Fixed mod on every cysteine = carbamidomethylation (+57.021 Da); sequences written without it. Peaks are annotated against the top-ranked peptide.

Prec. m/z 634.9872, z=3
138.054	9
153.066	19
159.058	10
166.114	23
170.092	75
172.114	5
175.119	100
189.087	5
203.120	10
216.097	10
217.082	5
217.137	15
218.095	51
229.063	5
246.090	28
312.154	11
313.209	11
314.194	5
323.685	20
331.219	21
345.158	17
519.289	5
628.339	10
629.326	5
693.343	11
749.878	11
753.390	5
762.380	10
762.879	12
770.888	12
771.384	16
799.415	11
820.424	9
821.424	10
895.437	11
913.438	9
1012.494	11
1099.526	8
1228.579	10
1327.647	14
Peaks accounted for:
166.114 y2²⁺
175.119 y1
189.087 int(ES-CO)
216.097 int(SQ)
217.082 int(ES)
218.095 a2
229.063 b2-NH3
246.090 b2
313.209 y2-H2O
314.194 y2-NH3
323.685 y5²⁺
331.219 y2
345.158 b3
770.888 y13-H2O²⁺
771.384 y13-NH3²⁺
820.424 y14-H2O²⁺
ID: NMVESQIRPSDVTDRR (good)
Modified residues: none; Molecular formula: C76H131N27O28S; Theoretical neutral mass: 1901.9378 Da; Mass error: +1.1 ppm; Measured neutral mass: 1901.940 Da; Order not fixed by the main ion series: N1-M2, E4-D11, V12-D14

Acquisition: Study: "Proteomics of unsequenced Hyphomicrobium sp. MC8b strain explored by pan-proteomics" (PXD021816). Sampled organism(s): Hyphomicrobium sp. MC8b. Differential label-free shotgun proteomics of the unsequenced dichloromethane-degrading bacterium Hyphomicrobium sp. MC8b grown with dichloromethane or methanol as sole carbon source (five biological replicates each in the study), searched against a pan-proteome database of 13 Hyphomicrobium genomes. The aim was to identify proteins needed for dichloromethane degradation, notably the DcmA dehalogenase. The digest was prepared with trypsin. The peptides were measured on Q Exactive HF.